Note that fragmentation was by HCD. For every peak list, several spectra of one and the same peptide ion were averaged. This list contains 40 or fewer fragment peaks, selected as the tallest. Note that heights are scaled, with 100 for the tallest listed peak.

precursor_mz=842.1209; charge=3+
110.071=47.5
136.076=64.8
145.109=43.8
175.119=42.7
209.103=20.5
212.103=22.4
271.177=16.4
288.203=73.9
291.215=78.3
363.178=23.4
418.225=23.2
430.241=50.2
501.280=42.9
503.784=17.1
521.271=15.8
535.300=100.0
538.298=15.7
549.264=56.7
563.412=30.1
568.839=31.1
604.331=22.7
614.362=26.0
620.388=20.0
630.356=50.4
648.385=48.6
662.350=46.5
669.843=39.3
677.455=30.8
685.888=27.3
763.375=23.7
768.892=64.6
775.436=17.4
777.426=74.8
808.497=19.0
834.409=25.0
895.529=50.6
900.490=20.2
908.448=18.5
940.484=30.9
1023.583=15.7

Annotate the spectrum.
y1 (291.215); y2 (563.412); y3 (677.455); y4 (808.497); y5 (895.529); y6 (1023.583); y7^2 (568.839); y9^2 (685.888); b3 (535.300); b4 (648.385); b5 (777.426); b6 (940.484); y6-NH3^2 (503.784); a4 (620.388); immonium Y (136.076); intact tag (145.109)

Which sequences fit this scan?
[+144.1021]-YINIEYVDSFLQSMNK[+144.1021]K[+144.1021]
Confidence: very strong, 99%